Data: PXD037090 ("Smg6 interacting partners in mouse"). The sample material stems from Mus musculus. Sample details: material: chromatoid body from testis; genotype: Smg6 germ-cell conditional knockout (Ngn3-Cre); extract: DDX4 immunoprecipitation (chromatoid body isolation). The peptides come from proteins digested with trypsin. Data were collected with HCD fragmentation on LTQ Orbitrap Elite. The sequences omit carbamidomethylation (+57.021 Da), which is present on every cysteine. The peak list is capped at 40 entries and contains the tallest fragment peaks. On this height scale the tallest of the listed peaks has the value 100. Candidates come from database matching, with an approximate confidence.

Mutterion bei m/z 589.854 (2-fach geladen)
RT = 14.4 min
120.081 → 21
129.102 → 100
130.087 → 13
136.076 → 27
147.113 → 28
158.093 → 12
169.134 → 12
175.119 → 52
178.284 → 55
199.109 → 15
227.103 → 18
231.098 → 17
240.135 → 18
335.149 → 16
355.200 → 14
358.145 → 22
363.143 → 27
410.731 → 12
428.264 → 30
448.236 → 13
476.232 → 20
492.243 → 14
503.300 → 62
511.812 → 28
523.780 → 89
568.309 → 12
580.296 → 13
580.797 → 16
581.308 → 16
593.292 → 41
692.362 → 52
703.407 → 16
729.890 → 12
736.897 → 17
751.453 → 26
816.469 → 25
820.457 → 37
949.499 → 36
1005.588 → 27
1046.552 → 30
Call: GVPVRLEVGPR
Confidence: strong, 90%
Runners-up: -
Mods: none
Chemical formula: C52H91N17O14
Intensity explained: 30%
Backbone bonds with an ion: 3 of 10
Taxon: Mus musculus
Measured neutral mass: 1177.693 Da
Marked peaks: 129.102 (a2), 158.093 (y1-NH3), 175.119 (y1), 428.264 (y4), 503.300 (y9-NH3^2), 511.812 (y9^2), 751.453 (b7), 1005.588 (y9-NH3)